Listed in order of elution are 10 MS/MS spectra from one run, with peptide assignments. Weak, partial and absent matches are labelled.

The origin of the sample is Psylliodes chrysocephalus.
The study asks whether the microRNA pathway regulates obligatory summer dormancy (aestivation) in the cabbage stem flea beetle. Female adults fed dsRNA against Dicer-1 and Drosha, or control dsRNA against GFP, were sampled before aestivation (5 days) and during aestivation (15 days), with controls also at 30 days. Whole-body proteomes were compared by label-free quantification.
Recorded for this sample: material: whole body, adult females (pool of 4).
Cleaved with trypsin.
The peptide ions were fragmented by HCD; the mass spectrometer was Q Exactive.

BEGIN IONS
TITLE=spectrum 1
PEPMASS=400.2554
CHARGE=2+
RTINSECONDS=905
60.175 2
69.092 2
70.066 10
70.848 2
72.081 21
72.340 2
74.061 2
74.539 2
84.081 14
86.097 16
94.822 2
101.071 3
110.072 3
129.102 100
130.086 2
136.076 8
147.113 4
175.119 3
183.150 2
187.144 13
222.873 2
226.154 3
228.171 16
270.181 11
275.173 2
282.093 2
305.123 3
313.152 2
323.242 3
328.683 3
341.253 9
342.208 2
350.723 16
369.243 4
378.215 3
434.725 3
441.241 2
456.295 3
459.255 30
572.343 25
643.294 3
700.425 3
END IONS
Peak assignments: 70.07: immonium P; 72.08: immonium V; 84.08: immonium K-NH3; 86.10: immonium L/I; 129.10: y1-H2O; 130.09: y1-NH3; 147.11: y1; 228.17: b2; 275.17: y3; 313.15: int. PSGA; 323.24: b3-H2O; 341.25: b3; 342.21: y7-NH3++; 350.72: y7++; 441.24: y5-H2O; 459.26: y5; 572.34: y6; 700.43: y7
Leading candidate: VKLPSGAK
Reliability: 0.80
Other candidates: other, probability 0.20

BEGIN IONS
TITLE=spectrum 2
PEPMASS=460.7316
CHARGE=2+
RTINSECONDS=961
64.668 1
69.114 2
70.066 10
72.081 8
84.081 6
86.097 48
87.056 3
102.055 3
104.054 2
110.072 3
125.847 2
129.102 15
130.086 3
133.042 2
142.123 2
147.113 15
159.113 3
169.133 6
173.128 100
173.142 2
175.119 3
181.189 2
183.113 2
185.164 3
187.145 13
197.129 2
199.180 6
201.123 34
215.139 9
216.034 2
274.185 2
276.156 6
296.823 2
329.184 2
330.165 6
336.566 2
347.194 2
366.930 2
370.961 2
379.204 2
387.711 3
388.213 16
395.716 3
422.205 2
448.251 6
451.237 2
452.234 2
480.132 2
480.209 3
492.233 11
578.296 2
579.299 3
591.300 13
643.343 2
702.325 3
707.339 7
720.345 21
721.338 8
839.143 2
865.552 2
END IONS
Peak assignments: 72.08: immonium V; 84.08: immonium K-NH3; 86.10: immonium L/I; 102.06: immonium E; 129.10: y1-H2O; 130.09: y1-NH3; 147.11: y1; 173.13: a2; 183.11: b2-H2O; 201.12: b2; 276.16: y2; 330.17: b3; 492.23: y4; 591.30: y5; 702.33: y6-H2O; 720.35: y6
Leading candidate: SLEVSEEK
Reliability: 0.80
Other candidates: other, probability 0.20

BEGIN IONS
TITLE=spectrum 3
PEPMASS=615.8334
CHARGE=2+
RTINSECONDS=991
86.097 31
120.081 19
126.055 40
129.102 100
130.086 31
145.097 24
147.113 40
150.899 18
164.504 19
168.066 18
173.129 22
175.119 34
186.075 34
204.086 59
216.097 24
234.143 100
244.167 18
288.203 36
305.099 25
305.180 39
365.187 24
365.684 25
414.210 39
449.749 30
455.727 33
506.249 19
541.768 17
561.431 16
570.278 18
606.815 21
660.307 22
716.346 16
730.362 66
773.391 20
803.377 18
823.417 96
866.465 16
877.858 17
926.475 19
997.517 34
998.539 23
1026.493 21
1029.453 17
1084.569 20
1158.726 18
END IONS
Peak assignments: 120.08: immonium F; 129.10: y1-H2O; 130.09: y1-NH3; 147.11: y1; 216.10: b2; 234.14: y2; 305.18: y3; 365.68: b6++; 414.21: b7++; 730.36: b6; 926.48: b8; 997.52: b9; 998.54: y9-NH3
Leading candidate: SQFRPNPVASK
Reliability: 0.90
Modifications: none
Chemical formula: C54H87N17O16
Monoisotopic mass: 1229.6517 Da
Taxon: Psylliodes chrysocephalus

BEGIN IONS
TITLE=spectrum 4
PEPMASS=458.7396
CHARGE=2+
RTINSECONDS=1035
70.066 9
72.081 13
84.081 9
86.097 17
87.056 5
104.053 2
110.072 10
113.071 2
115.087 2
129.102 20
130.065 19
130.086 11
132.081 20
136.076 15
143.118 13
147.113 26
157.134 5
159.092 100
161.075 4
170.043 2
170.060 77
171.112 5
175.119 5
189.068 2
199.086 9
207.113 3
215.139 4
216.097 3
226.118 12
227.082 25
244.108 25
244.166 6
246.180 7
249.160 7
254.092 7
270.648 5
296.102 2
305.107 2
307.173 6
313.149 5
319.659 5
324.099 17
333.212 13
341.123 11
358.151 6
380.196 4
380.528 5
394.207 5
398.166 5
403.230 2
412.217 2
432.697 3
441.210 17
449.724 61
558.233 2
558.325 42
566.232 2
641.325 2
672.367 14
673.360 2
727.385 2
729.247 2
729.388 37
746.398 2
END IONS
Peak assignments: nothing assigned
Leading candidate: no reliable match

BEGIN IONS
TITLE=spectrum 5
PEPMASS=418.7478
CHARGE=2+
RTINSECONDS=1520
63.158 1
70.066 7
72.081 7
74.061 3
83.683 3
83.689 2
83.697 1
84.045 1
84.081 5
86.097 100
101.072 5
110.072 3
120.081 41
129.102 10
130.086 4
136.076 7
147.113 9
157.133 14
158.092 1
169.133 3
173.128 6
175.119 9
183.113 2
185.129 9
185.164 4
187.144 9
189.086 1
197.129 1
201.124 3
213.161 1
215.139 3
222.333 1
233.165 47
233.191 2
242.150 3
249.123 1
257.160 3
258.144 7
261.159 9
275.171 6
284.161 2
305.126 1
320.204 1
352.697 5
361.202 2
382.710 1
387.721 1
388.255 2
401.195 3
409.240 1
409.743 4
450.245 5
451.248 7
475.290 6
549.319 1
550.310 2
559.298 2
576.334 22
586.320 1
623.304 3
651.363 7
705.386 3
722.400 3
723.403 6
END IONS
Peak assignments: 74.06: immonium T; 84.05: immonium Q-NH3; 84.08: immonium K-NH3; 86.10: immonium L/I; 101.07: immonium Q; 120.08: immonium F; 129.10: y1-H2O; 130.09: y1-NH3; 147.11: y1; 173.13: int. SL-CO; 183.11: int. SL-H2O; 189.09: int. TS; 201.12: int. SL; 233.17: a2; 242.15: int. LQ; 249.12: int. FT; 257.16: y2-H2O; 258.14: y2-NH3; 261.16: b2; 275.17: y2; 388.26: y3; 409.74: prec-H2O++; 475.29: y4; 576.33: y5; 705.39: y6-H2O; 723.40: y6
Leading candidate: LFTSLQK
Reliability: 0.95
Modifications: none
Chemical formula: C39H65N9O11
Monoisotopic mass: 835.4804 Da
Taxon: Psylliodes chrysocephalus

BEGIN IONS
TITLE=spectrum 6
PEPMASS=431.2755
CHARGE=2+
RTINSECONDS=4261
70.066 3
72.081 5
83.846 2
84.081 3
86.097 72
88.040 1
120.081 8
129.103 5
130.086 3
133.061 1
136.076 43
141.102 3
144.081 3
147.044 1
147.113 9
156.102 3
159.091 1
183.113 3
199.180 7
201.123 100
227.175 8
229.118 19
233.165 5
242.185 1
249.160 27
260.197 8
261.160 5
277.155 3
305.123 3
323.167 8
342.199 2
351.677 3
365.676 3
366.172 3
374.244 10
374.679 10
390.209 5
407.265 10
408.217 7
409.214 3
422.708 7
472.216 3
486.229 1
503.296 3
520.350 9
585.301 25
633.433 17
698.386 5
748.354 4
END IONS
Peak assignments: 84.08: immonium K-NH3; 86.10: immonium L/I; 88.04: a1; 120.08: immonium F; 129.10: y1-H2O; 130.09: y1-NH3; 147.11: y1; 199.18: int. IL-CO; 201.12: a2; 227.18: int. IL; 229.12: b2; 233.17: int. IF-CO; 242.19: y2-H2O; 260.20: y2; 261.16: int. IF; 342.20: b3; 374.24: int. LIF; 407.27: y3; 520.35: y4; 633.43: y5
Leading candidate: DILIFLK
Reliability: 0.85
Other candidates: other, probability 0.15
Modifications: none
Chemical formula: C43H72N8O10
Monoisotopic mass: 860.5371 Da
Taxon: Psylliodes chrysocephalus

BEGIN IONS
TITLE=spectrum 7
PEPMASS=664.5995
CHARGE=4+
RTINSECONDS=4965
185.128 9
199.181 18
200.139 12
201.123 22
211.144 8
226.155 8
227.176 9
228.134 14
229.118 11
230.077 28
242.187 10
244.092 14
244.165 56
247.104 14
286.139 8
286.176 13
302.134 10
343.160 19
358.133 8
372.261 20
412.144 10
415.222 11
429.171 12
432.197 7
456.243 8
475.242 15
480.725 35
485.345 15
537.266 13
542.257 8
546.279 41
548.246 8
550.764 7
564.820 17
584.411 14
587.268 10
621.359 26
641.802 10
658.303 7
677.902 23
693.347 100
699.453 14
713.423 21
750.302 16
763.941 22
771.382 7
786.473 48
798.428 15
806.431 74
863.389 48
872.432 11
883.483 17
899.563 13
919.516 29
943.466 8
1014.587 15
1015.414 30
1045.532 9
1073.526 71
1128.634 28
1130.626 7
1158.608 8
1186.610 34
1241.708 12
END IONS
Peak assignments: nothing assigned
Leading candidate: unknown

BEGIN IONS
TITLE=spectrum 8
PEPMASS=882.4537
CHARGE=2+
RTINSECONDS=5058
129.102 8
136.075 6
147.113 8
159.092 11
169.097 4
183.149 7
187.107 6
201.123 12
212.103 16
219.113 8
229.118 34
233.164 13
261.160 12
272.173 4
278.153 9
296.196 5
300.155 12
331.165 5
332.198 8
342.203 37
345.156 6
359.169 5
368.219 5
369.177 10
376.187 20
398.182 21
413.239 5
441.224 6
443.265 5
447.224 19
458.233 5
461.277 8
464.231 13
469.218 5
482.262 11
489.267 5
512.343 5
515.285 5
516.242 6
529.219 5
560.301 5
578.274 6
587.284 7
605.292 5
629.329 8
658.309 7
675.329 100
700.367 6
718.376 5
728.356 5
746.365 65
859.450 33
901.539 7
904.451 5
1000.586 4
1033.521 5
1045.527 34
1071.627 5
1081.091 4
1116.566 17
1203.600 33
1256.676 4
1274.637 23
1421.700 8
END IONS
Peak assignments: nothing assigned
Leading candidate: unknown

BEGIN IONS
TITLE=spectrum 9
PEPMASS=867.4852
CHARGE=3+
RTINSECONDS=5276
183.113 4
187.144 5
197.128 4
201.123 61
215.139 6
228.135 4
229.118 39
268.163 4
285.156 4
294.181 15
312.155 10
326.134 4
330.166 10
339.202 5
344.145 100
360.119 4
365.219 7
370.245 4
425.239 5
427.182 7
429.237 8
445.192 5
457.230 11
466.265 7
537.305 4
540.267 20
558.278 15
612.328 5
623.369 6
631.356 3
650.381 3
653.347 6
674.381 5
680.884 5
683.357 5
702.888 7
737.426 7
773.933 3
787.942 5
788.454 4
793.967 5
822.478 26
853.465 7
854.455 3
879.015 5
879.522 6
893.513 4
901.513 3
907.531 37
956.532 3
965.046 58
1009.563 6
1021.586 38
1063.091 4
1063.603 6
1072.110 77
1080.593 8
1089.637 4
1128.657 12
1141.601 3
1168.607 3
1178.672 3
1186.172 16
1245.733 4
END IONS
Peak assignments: nothing assigned
Leading candidate: none found

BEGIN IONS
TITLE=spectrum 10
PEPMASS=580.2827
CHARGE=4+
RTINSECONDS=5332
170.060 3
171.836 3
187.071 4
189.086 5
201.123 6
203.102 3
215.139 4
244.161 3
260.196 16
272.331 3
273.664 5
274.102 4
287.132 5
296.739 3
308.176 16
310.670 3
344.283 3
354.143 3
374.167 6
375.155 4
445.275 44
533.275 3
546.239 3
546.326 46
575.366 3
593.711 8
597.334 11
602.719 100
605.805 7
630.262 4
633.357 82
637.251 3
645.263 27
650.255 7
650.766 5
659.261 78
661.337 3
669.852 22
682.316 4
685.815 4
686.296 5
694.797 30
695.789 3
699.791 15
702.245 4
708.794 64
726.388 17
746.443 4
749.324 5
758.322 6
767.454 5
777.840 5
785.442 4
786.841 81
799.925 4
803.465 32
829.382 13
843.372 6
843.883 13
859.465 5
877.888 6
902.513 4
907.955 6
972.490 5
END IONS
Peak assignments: nothing assigned
Leading candidate: unknown